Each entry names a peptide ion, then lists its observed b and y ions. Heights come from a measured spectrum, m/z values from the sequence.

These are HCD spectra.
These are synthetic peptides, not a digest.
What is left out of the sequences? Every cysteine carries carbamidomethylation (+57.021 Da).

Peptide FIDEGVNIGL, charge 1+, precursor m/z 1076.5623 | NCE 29
261.1598 140 b2
302.2074 90 y3
376.1867 360 b3
416.2504 160 y4
505.2293 230 b4
515.3188 50 y5
562.2507 400 b5
572.3402 40 y6
661.3192 609 b6
701.3828 80 y7
775.3621 979 b7
816.4098 50 y8
888.4462 999 b8
945.4677 120 b9

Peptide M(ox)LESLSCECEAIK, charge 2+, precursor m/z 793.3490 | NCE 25
147.1128 150 y1
260.1969 80 y2
261.1267 719 b2
331.2340 80 y3
390.1693 609 b3
460.2766 60 y4
477.2014 180 b4
498.7099 10 y8++
555.2519 20 y9++
590.2854 110 b5
620.3073 110 y5
663.2892 40 y11++
677.3174 50 b6
719.8312 20 y12++
749.3498 110 y6
837.3481 10 b7
909.3805 290 y7
966.3907 20 b8
996.4125 999 y8
1109.4966 260 y9
1196.5286 719 y10
1255.4640 20 b10
1325.5712 529 y11
1438.6553 40 y12
1439.5851 40 b12

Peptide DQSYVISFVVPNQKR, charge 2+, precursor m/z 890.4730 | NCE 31
175.1190 100 y1
244.0928 380 b2
303.2139 20 y2
331.1248 260 b3
431.2725 10 y3
494.1881 240 b4
537.8063 40 y9++
545.3154 30 y4
593.2566 330 b5
594.3484 60 y10++
642.3682 929 y5
643.8826 40 y11++
706.3406 80 b6
725.4142 40 y12++
741.4366 430 y6
768.9303 60 y13++
793.3727 40 b7
832.9596 30 y14++
840.5050 410 y7
940.4411 20 b8
987.5734 360 y8
1039.5095 40 b9
1074.6055 999 y9
1138.5779 10 b10
1187.6896 829 y10
1286.7579 310 y11
1449.8213 70 y12
1536.8533 50 y13

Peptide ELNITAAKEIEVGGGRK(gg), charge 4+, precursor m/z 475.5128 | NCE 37
209.1321 50 y2++
237.6428 120 y3++
243.1339 70 b2
261.1557 100 y1
266.1535 170 y4++
294.6642 40 y5++
344.1985 30 y6++
357.1768 60 b3
417.2568 90 y2
470.2609 20 b4
474.2783 280 y3
531.2997 639 y4
571.3086 130 b5
588.3212 999 y5
593.8306 30 y10++
629.3491 40 y11++
642.3457 70 b6
687.3896 340 y6
715.3915 60 y13++
816.4323 210 y7
841.4778 20 b8
929.5163 100 y8
970.5204 50 b9
1058.5588 100 y9

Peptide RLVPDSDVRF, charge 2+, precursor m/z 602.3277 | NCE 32
166.0863 40 y1
270.1924 20 b2
322.1874 20 y2
369.2609 70 b3
418.2009 20 y7++
421.2558 999 y3
519.7881 80 b9++
581.3406 230 b5
623.3148 130 y5
668.3726 20 b6
783.3995 929 b7
835.3945 80 y7
882.4680 40 b8
934.4629 30 y8
1047.5470 30 y9

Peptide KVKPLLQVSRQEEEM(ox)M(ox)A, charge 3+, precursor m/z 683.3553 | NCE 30
228.1707 278 b2
237.0903 999 y2
340.2469 41 b6++
356.2656 257 b3
384.1258 309 y3
404.2762 113 b7++
453.8104 82 b8++
513.1683 41 y4
566.4025 41 b5
575.3770 93 b10++
639.4062 93 b11++
642.2109 10 y5
679.4865 93 b6
703.9276 268 b12++
768.4489 453 b13++
807.5451 41 b7
832.9702 968 b14++
906.4879 772 b15++
910.9477 31 y15++
960.4819 10 y16++
980.0056 31 b16++
1055.4132 10 y8
1142.4452 51 y9
1241.5137 31 y10

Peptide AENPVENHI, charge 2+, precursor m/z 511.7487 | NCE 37
132.1019 70 y1
201.0870 999 b2
269.1608 729 y2
315.1299 250 b3
354.6874 400 y6++
383.2037 340 y3
476.2302 40 y8++
512.2463 390 y4
611.3148 280 y5
708.3675 819 y6
822.4105 170 y7

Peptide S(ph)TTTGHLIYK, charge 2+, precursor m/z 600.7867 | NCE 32
147.1128 519 y1
269.0533 50 b2
310.1761 999 y2
337.2052 20 y5++
365.7159 20 y6++
370.1010 10 b3
416.2398 70 y7++
423.2602 200 y3
466.7636 160 y8++
517.2875 40 y9++
536.3442 140 y4
665.2291 20 b6
673.4032 90 y5
730.4246 270 y6
778.3131 30 b7
831.4723 250 y7
891.3972 30 b8
932.5200 90 y8

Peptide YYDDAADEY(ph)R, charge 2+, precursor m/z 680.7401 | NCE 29
175.1190 50 y1
327.1339 140 b2
418.1486 100 y2
442.1609 80 b3
547.1912 110 y3
557.1878 40 b4
662.2181 240 y4
733.2552 390 y5
804.2924 300 y6
919.3193 300 y7
1034.3463 999 y8
1197.4095 180 y9

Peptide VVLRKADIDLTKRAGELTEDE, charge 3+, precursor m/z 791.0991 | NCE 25
148.0604 521 y1
263.0874 739 y2
391.7478 87 b7++
392.1300 130 y3
493.1776 217 y4
505.8033 217 b9++
562.3453 130 b10++
612.8691 130 b11++
667.4614 87 b6
676.9166 130 b12++
681.3490 739 y12++
754.9672 217 b13++
782.4883 565 b7
795.4045 999 y14++
818.9965 174 b15++
883.5178 652 b16++
940.0598 782 b17++
990.5837 391 b18++
1010.5993 391 b9
1055.1050 999 b19++
1112.6184 434 b20++
1147.5590 130 y10

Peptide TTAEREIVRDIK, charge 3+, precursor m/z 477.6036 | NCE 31
147.1128 130 y1
203.1026 60 b2
260.1969 330 y2
514.8142 30 y8++
528.7935 20 b9++
579.3355 50 y9++
586.3069 999 b10++
614.8541 609 y10++
630.3933 20 y5
665.3779 310 y11++

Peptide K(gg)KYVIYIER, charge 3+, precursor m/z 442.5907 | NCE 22
175.1190 40 y1
209.1264 30 y3++
290.6581 210 y4++
304.1616 130 y2
317.1896 70 b4++
347.2001 70 y5++
371.2401 20 b2
373.7316 160 b5++
417.2456 410 y3
455.2633 60 b6++
511.8053 10 b7++
534.3035 50 b3
542.3135 10 y8++
580.3090 999 y4
633.3719 450 b4
693.3930 170 y5
746.4559 210 b5
909.5193 30 b6
955.5247 10 y7

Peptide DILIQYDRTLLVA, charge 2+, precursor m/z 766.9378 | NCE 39
189.1234 260 y2
229.1183 999 b2
342.2024 569 b3
455.2864 50 b4
672.4403 140 y6
787.4672 60 y7
950.5306 250 y8
1017.5364 70 b8
1078.5891 410 y9
1118.5841 160 b9
1191.6732 160 y10
1231.6681 130 b10
1344.7522 60 b11